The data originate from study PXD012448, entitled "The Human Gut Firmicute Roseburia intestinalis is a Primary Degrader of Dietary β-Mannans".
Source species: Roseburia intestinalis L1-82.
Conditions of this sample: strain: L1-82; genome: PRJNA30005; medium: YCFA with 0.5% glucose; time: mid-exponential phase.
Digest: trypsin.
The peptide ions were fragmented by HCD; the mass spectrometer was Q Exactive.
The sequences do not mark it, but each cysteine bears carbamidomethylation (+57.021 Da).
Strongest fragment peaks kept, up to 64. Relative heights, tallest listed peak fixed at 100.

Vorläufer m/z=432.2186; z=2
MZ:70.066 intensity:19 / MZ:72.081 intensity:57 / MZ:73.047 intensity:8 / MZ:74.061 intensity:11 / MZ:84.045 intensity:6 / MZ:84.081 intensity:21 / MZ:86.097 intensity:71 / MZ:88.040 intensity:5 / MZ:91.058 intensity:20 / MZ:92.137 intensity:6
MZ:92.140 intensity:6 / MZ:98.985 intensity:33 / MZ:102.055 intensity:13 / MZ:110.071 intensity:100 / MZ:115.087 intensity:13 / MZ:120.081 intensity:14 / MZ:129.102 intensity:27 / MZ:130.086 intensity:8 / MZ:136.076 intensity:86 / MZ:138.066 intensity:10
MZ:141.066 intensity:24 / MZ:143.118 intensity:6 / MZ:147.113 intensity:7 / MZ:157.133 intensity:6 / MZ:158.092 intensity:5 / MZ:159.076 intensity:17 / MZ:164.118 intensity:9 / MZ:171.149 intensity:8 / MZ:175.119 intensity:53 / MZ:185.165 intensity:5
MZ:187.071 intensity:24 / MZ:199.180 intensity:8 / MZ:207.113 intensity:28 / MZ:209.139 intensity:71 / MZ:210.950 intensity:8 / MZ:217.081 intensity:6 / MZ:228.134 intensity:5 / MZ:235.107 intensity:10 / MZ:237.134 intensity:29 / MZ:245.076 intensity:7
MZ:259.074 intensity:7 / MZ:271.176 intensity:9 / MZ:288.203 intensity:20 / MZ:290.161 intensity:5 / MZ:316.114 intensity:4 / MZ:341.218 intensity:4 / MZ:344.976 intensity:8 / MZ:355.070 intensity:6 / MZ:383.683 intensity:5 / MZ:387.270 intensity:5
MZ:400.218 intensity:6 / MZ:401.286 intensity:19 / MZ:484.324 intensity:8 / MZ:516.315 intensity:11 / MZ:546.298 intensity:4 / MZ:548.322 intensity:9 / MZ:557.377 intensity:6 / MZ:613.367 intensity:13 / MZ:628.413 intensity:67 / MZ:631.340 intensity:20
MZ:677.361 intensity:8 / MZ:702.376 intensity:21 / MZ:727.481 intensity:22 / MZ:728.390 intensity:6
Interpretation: ADEM(ox)LIR [0.99]
Chemical formula: C35H62N10O13S
Monoisotopic mass: 862.4219 Da
Precursor error: +0.9 ppm
Matched intensity: 25%
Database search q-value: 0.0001
Species: Roseburia intestinalis
Measured neutral mass: 862.423 Da
Order taken from the database: A1-D2
Assignments:
84.045	immonium E-H2O
86.097	immonium L/I
88.040	immonium D
102.055	immonium E
158.092	y1-NH3
159.076	a2
175.119	y1
187.071	b2
271.176	y2-NH3
288.203	y2
316.114	b3
400.218	precursor-CH4SO^2+
401.286	y3
484.324	y4-CH4SO
548.322	y4
613.367	y5-CH4SO
677.361	y5
728.390	y6-CH4SO